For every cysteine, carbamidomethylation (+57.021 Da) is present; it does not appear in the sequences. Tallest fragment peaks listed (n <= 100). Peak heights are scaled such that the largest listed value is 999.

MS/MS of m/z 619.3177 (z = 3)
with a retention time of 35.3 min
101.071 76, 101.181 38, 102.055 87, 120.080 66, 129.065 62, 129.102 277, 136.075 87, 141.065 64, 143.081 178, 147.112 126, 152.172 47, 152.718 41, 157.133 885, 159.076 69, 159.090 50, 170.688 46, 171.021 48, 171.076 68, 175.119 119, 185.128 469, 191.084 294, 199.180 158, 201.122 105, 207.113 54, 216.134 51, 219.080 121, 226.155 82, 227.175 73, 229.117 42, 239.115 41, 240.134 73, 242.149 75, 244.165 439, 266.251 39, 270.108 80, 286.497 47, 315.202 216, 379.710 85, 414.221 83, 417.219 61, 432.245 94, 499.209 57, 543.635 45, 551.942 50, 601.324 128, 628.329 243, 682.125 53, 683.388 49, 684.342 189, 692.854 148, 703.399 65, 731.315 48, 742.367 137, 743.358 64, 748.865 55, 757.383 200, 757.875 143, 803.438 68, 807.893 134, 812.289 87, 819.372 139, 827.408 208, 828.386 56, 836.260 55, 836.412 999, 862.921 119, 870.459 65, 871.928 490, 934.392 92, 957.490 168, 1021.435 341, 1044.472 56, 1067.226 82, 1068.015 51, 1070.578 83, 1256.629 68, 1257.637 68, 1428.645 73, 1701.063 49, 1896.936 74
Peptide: LAGTEQGELSKNPSEAPK
Certainty: 0.99
Modified residues: none
Formula: C78H130N22O30
Precursor error: -0.6 ppm
Backbone bonds with an ion: 14 of 17
Measured neutral mass: 1854.931 Da
Stretches of unproven order: G7-E8, P13-E15
Peaks accounted for: 101.07 -> imm Q, 102.06 -> imm E, 129.07 -> internal AG, 129.10 -> y1-H2O+, 141.07 -> internal GT-H2O, 147.11 -> y1+, 157.13 -> a2+, 159.08 -> internal GT, 185.13 -> b2+, 201.12 -> internal LS, 216.13 -> internal SK, 226.16 -> y2-H2O+, 242.15 -> b3+, 244.17 -> y2+, 315.20 -> y3+, 628.33 -> y6+, 684.34 -> y13-NH3++, 692.85 -> y13++, 742.37 -> y7+, 748.87 -> y14-NH3++, 757.38 -> y14++, 807.89 -> y15++, 827.41 -> y16-H2O++, 836.41 -> y16++, 862.92 -> y17-H2O++, 870.46 -> y8+, 871.93 -> y17++, 957.49 -> y9+, 1070.58 -> y10+, 1256.63 -> y12+, 1257.64 -> y12+ isotope
Probable co-eluting peptide: SMSDSEWQNR, charge 2, m/z 620.26; its peaks: 175.12 -> y1+, 219.08 -> b2+, 417.22 -> y3+, 819.37 -> y6+, 934.39 -> y7+, 1021.44 -> y8+

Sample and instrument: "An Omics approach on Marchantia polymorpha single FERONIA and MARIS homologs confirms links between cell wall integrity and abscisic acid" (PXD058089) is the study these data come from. Organism: Marchantia polymorpha. Recorded for this sample: run type: fraction series; material: thallus with rhizoids; pooled conditions: Tak-1, Tak-2, Mpfer-1, Mpmri-1; extract: strong cation exchange fractionation; fraction: SCX fraction 6. Digestion of the proteins employed trypsin. The peptide ions were fragmented by HCD; the mass spectrometer was Q Exactive Plus.